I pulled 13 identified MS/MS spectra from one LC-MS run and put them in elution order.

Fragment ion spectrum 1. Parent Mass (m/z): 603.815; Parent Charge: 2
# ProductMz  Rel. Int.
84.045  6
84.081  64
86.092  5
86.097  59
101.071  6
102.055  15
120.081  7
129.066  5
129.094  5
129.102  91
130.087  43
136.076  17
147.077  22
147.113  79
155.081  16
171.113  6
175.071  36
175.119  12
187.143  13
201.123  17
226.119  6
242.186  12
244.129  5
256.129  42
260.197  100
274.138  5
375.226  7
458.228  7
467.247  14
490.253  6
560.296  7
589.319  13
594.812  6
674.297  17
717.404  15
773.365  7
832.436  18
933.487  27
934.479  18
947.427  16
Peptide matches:
- SSVTDKVDDLK, 99%
Monoisotopic mass: 1205.6139 Da | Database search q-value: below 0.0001 | Measured neutral mass: 1205.615 Da | Stretches of unproven order: none
Fragment annotation: immonium K-NH3 at 84.08, immonium L/I at 86.10, y1-H2O+ at 129.10, y1-NH3+ at 130.09, a2+ at 147.08, y1+ at 147.11, b2+ at 175.07, int VT at 201.12, y2-H2O+ at 242.19, int DK at 244.13, b3-H2O+ at 256.13, y2+ at 260.20, b3+ at 274.14, y3+ at 375.23, y8++ at 467.25, y4+ at 490.25, y10++ at 560.30, y5+ at 589.32, parent-H2O++ at 594.81, y6+ at 717.40, y7+ at 832.44, y8+ at 933.49, b9+ at 947.43

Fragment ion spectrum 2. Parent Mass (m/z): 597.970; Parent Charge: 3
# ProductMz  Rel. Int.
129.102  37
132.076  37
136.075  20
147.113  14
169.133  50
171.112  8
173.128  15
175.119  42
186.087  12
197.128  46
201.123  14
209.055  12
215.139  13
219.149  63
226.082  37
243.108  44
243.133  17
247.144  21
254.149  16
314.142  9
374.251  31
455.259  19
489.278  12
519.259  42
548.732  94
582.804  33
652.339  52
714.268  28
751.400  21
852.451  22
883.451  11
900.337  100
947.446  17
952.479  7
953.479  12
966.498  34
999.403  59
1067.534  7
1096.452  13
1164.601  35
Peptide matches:
- NQASLNPTNTVYDAKR, 99%
Monoisotopic mass: 1790.8911 Da | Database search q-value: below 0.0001 | Measured neutral mass: 1790.888 Da | Stretches of unproven order: N1-Q2, S4-N6, A14-K15
Fragment annotation: immonium Y at 136.08, y1+ at 175.12, b2-NH3+ at 226.08, b2+ at 243.11, b3+ at 314.14, y3+ at 374.25, y4+ at 489.28, y10++ at 582.80, y5+ at 652.34, y6+ at 751.40, y7+ at 852.45, y8+ at 966.50, y9+ at 1067.53, y10+ at 1164.60

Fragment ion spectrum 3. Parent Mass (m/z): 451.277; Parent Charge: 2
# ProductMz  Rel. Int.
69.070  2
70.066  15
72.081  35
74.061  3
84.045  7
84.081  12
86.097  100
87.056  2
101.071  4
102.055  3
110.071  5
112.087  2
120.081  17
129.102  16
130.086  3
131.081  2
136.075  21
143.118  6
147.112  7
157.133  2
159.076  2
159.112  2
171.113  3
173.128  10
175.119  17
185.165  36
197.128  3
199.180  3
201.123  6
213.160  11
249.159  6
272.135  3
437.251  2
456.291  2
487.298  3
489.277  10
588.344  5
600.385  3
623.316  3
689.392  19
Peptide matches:
- IVTVSINR, 95%
Monoisotopic mass: 900.5393 Da | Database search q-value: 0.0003 | Measured neutral mass: 900.539 Da | Stretches of unproven order: I1-V2, S5-N7
Fragment annotation: immonium V at 72.08, immonium T at 74.06, immonium L/I at 86.10, immonium N at 87.06, immonium R-NH3 at 112.09, int VT-CO at 173.13, y1+ at 175.12, a2+ at 185.17, int VT at 201.12, b2+ at 213.16, y2-NH3+ at 272.14, y4+ at 489.28, y5+ at 588.34, y6+ at 689.39

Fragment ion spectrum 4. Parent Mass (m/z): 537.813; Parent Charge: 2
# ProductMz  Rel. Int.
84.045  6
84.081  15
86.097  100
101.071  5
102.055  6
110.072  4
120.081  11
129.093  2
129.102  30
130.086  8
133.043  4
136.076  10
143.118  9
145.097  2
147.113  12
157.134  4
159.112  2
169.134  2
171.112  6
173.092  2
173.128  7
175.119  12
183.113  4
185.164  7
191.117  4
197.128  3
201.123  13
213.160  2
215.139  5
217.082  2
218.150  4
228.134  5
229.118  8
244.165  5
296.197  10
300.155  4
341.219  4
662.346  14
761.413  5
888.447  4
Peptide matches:
- LSLVGAAASSAK, 90%
Monoisotopic mass: 1073.6081 Da | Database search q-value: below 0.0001 | Measured neutral mass: 1073.611 Da | Stretches of unproven order: L1-S2, G5-S10
Fragment annotation: immonium K-NH3 at 84.08, immonium L/I at 86.10, y1-H2O+ at 129.10, y1-NH3+ at 130.09, y1+ at 147.11, a2+ at 173.13, b2-H2O+ at 183.11, int LV-CO at 185.16, b2+ at 201.12, int LV at 213.16, y2+ at 218.15, int VGA at 228.13, b3-H2O+ at 296.20, int LVGA at 341.22, y8+ at 662.35, y9+ at 761.41

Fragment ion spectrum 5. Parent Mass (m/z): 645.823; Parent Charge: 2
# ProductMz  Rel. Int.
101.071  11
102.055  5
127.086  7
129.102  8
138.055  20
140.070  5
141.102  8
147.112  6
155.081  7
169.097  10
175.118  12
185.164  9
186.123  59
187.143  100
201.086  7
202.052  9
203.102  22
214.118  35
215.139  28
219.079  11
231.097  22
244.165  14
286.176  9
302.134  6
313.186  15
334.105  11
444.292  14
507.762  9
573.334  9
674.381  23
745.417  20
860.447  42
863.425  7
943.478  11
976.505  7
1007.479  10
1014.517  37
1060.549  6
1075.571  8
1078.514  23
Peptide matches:
- TEAETAAEELVK, 90%
Monoisotopic mass: 1289.6351 Da | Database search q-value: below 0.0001 | Measured neutral mass: 1289.631 Da | Stretches of unproven order: T1-E2, E4-V11
Fragment annotation: immonium E at 102.06, y1-H2O+ at 129.10, y1+ at 147.11, a2+ at 203.10, b2+ at 231.10, b3+ at 302.13, y10+ at 1060.55

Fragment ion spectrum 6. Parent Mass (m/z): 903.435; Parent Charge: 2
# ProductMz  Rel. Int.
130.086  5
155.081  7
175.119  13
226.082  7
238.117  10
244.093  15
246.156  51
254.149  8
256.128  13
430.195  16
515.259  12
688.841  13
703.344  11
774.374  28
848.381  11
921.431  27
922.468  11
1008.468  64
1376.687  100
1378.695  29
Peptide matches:
- VSNEPGTLSFATSGPDAR, 90%
Monoisotopic mass: 1804.8592 Da | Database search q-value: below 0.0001 | Measured neutral mass: 1804.855 Da | Stretches of unproven order: V1-E4, P5-L8, T12-S13, G14-D16
Fragment annotation: int PG at 155.08, y1+ at 175.12, int NE-H2O at 226.08, int PGT-H2O at 238.12, int NE at 244.09, y2+ at 246.16, int PGT at 256.13, b4+ at 430.20, y5+ at 515.26, y14++ at 688.84, y7+ at 703.34, y8+ at 774.37, y9+ at 921.43, y10+ at 1008.47, y14+ at 1376.69

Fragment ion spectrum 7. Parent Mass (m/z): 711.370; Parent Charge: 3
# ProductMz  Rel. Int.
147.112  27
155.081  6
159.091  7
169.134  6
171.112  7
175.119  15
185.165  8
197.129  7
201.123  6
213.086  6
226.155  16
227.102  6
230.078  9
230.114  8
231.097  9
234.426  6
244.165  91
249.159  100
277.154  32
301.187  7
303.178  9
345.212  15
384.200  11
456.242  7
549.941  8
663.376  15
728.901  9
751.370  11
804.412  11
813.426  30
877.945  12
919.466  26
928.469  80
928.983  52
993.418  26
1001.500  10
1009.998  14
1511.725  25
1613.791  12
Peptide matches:
- IYTENGESRPVDAIIETPK, 90%
Monoisotopic mass: 2131.0797 Da | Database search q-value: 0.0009 | Measured neutral mass: 2131.088 Da | Stretches of unproven order: N5-E7, S8-E16
Fragment annotation: y1+ at 147.11, int PV-CO at 169.13, int PV at 197.13, int TE-H2O at 213.09, y2-H2O+ at 226.16, int TE at 231.10, y2+ at 244.17, a2+ at 249.16, b2+ at 277.15, y3+ at 345.21, y4-H2O+ at 456.24, y12++ at 663.38, y15-H2O++ at 804.41, y15++ at 813.43, y16++ at 877.95, y17-H2O++ at 919.47, y17++ at 928.47, y18++ at 1010.00

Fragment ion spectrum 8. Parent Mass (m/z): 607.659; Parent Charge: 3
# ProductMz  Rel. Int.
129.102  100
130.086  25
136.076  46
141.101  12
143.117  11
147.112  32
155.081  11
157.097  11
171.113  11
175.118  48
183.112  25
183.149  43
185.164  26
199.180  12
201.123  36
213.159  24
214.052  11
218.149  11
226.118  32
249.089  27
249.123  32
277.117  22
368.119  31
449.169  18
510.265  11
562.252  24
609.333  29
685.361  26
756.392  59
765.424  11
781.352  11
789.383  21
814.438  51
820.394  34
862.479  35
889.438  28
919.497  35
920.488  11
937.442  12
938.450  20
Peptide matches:
- VTLPGSTM[+15.9949]VGPGVVTSFR, 90%
Monoisotopic mass: 1819.9502 Da | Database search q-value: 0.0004 | Measured neutral mass: 1819.955 Da | Stretches of unproven order: V1-T2, L3-V9, G12-V13, T15-F17
Fragment annotation: y1+ at 175.12, b2-H2O+ at 183.11, b2+ at 201.12, y4+ at 510.27, y5+ at 609.33, y7+ at 765.42, y8+ at 862.48, y9+ at 919.50

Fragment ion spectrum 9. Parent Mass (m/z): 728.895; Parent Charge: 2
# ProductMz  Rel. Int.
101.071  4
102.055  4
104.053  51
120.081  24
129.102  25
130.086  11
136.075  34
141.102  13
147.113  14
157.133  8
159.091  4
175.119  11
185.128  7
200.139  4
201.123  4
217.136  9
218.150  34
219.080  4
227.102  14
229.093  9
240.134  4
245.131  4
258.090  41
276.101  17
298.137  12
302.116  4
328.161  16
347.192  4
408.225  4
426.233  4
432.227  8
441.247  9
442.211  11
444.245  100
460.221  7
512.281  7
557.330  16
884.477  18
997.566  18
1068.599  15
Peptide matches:
- GSMLAINNVLPEAK, 99%
Monoisotopic mass: 1455.7755 Da | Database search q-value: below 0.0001 | Measured neutral mass: 1455.775 Da | Stretches of unproven order: G1-M3, N7-V9
Fragment annotation: immonium E at 102.06, immonium M at 104.05, y1-H2O+ at 129.10, y1-NH3+ at 130.09, y1+ at 147.11, int LA-CO at 157.13, int LA at 185.13, y2-H2O+ at 200.14, y2-NH3+ at 201.12, int ML-CO at 217.14, y2+ at 218.15, int SM at 219.08, int PE at 227.10, int NN at 229.09, int ML at 245.13, b3-H2O+ at 258.09, b3+ at 276.10, int PEA at 298.14, int NNV at 328.16, y3+ at 347.19, y4-H2O+ at 426.23, a5+ at 432.23, int INNV at 441.25, b5-H2O+ at 442.21, y4+ at 444.25, b5+ at 460.22, y5+ at 557.33, y8+ at 884.48, y9+ at 997.57, y10+ at 1068.60

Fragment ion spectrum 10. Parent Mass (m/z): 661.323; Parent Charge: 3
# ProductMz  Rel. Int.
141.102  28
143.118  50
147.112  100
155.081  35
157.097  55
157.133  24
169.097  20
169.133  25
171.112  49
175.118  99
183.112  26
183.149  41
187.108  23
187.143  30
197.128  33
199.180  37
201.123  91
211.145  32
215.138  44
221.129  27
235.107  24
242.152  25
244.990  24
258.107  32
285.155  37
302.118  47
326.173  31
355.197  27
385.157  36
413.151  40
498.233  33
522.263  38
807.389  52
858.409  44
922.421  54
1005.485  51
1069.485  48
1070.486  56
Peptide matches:
- GVQPGM[+15.9949]TLLFDDGLM[+15.9949]EVK, 90%
Monoisotopic mass: 1980.9537 Da | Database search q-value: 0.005 | Measured neutral mass: 1980.947 Da | Stretches of unproven order: G1-V2, P4-L9, D12-L14, M15-V17
Fragment annotation: y1+ at 147.11, b2+ at 157.10, b3+ at 285.16, int PGM[+15.9949] at 302.12, y4+ at 522.26, y7+ at 807.39, y8+ at 922.42, y9-CH4SO+ at 1005.49, y9+ at 1069.49, y9+ isotope at 1070.49

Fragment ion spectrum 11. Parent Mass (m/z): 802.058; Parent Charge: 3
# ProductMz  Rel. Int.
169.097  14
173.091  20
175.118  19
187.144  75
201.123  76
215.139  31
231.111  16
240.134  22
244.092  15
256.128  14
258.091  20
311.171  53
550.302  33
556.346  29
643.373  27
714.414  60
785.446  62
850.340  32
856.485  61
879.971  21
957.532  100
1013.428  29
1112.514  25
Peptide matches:
- DLQDC[+57.0215]AFPC[+57.0215]LAGVTAAASPAAAVK, 90%
Monoisotopic mass: 2403.1563 Da | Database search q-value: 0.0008 | Measured neutral mass: 2403.152 Da | Stretches of unproven order: D1-F7, P8-V13, P19-K24
Fragment annotation: int PA at 169.10, int TA at 173.09, a2+ at 201.12, int PAA at 240.13, int QD at 244.09, int ASP at 256.13, int PC[+57.0215] at 258.09, int PAAA at 311.17, y6+ at 556.35, y7+ at 643.37, y8+ at 714.41, y9+ at 785.45, b7+ at 850.34, y10+ at 856.49, y11+ at 957.53

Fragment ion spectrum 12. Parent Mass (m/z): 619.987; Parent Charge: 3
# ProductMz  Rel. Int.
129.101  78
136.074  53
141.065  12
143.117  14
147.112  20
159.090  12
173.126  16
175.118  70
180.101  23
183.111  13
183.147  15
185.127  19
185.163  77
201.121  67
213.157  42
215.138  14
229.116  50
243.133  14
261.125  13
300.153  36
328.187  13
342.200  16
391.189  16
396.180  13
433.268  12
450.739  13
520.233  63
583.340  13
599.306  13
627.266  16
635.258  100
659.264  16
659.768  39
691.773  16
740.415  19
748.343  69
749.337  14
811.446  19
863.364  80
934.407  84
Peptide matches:
- LVEVVEAALADIDESER, 99%
Monoisotopic mass: 1856.9367 Da | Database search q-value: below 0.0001 | Measured neutral mass: 1856.939 Da | Stretches of unproven order: L1-V2, V4-A7, S15-E16
Fragment annotation: y1+ at 175.12, int AL at 185.13, a2+ at 185.16, int VE-CO at 201.12, b2+ at 213.16, int VE at 229.12, int VEA at 300.15, b3+ at 342.20, y3+ at 391.19, y4+ at 520.23, y5+ at 635.26, b7+ at 740.42, y6+ at 748.34, b8+ at 811.45, y7+ at 863.36, y8+ at 934.41

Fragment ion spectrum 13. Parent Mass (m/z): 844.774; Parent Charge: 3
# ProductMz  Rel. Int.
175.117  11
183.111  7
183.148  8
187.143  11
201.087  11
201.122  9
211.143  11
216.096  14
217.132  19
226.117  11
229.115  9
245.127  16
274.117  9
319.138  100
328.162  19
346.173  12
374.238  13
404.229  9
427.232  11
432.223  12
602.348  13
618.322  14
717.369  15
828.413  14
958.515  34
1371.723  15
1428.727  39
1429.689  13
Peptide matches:
- NGFILDPFTVGPTNTLQDLDNIK, 90%
Monoisotopic mass: 2531.2908 Da | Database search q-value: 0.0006 | Measured neutral mass: 2531.300 Da | Stretches of unproven order: N1-F3, L5-V10, G11-T15, L16-Q17, L19-D20, N21-K23
Fragment annotation: int TV-H2O at 183.11, int TV at 201.12, int TN at 216.10, int PF-CO at 217.13, int LD at 229.12, int PF at 245.13, b3+ at 319.14, int PFT-H2O at 328.16, int PFT at 346.17, y3+ at 374.24, a4+ at 404.23, b4+ at 432.22, y5+ at 602.35, y6+ at 717.37, y7-NH3+ at 828.41, y8+ at 958.52, y13+ at 1428.73

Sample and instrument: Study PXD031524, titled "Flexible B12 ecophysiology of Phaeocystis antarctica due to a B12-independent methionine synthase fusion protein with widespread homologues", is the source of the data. Sampled organism(s): Phaeocystis antarctica. The proteins were cleaved with trypsin. The spectra were recorded on Q Exactive.